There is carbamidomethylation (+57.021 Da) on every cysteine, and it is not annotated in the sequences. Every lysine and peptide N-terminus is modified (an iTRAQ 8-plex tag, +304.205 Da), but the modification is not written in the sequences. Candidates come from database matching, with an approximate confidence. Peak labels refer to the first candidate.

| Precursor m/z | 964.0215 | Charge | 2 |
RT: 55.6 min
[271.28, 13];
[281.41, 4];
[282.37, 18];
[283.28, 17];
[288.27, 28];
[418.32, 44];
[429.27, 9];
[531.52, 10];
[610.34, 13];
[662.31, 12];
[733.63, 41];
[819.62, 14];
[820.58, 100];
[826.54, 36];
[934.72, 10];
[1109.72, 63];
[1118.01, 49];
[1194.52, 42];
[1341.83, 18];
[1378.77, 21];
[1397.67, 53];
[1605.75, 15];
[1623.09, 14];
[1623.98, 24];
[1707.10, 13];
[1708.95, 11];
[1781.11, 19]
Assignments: y2-NH3 at 271.28, y2 at 288.27, b1 at 418.32, b2 at 531.52, b4 at 733.63, y7 at 819.62, y8 at 934.72, y10 at 1194.52, y12-H2O at 1378.77
Best candidate: LLSDFLDSEVSELR
Confidence: 90%
Modified residues: only the fixed ones | Elemental formula: C78[13C]7H139N20[15N]O29 | Bond coverage: 6 of 13 | From protein: Non-SMC condensin I complex, subunit G (Ncapg, D3ZD72) | Residues: 692-705 | Stretches of unproven order: S3-D4, F5-L6, S8-E12, L13-R14

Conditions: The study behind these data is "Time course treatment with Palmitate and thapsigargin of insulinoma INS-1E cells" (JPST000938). organism=Rattus rattus. Recorded for this sample: material: INS-1E insulinoma cells; strain: INS-1E. Protease used: trypsin. Precursors were fragmented using CID; instrument: LTQ Orbitrap Velos. Fragment masses are of low resolution, good to about 0.5 m/z.